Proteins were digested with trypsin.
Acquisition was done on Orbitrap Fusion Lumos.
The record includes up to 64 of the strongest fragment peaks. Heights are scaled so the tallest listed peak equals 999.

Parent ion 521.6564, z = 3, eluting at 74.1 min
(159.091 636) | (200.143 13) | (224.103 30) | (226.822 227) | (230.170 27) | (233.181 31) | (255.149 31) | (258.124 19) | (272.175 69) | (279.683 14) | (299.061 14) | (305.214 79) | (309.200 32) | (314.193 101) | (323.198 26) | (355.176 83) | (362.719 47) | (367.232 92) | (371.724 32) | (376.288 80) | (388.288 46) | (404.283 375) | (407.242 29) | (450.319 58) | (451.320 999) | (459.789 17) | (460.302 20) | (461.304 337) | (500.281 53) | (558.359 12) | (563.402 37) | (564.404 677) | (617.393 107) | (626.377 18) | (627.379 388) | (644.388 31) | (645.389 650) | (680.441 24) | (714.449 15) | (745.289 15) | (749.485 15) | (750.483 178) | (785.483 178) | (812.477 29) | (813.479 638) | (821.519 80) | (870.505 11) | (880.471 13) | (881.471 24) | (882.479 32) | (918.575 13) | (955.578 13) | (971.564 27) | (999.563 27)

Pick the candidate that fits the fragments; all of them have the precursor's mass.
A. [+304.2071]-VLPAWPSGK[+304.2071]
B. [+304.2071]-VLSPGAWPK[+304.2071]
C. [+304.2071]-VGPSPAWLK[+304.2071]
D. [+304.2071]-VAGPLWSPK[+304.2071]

Result: C, [+304.2071]-VGPSPAWLK[+304.2071]. b and y ions with a match: 2 for A, 2 for B, 12 for C and 2 for D.

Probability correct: 0.99
Annotation: 159.09 (immonium W) | 258.12 (internal AW) | 305.21 (intact tag) | 355.18 (internal PAW) | 367.23 (y3-NH3²⁺) | 376.29 (a1) | 404.28 (b1) | 451.32 (y1) | 459.79 (y5²⁺) | 461.30 (b2) | 558.36 (b3) | 564.40 (y2) | 617.39 (a4) | 627.38 (b4-H2O) | 645.39 (b4) | 750.48 (y3) | 785.48 (a6) | 813.48 (b6) | 821.52 (y4) | 918.58 (y5) | 971.56 (a7) | 999.56 (b7)